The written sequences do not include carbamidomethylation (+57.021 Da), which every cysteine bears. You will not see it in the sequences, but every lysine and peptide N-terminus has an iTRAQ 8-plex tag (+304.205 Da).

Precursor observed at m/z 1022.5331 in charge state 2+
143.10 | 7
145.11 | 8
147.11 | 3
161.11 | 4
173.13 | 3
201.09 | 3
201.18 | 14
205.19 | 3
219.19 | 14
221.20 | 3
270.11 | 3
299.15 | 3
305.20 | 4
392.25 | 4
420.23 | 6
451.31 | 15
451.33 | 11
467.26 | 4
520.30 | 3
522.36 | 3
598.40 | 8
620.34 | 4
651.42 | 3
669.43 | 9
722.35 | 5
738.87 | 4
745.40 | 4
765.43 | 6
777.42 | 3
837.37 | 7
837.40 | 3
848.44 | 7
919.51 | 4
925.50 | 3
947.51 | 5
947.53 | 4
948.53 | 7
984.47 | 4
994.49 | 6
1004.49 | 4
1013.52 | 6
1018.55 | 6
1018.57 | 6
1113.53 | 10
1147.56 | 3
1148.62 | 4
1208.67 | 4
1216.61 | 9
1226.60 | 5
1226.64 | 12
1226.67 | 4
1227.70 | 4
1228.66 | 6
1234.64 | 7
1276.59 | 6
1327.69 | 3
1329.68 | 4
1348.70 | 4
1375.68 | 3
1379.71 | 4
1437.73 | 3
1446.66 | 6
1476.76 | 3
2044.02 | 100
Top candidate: SQSDN[+0.9840]FEYVAFK, probable
Theoretical neutral mass: 2043.0410 Da; Precursor error: +5.2 ppm; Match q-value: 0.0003
Fragment assignments:
y1: 451.33
b7: 1113.53
y3: 669.43
y2: 598.40
b10: 1446.66
precursor-H2O^2: 1013.52
b8: 1276.59
b4: 722.35
b6: 984.47
b1: 392.25
b5: 837.40
y9: 1437.73
b2: 520.30

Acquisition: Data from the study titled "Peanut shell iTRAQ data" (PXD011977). Species: Arachis hypogaea. Sample conditions: run type: fraction series; material: shell; extract: high-pH reversed-phase peptide fraction; itraq channels: mixed treatment conditions. Cleaved with trypsin. Instrument for these spectra: TripleTOF 5600.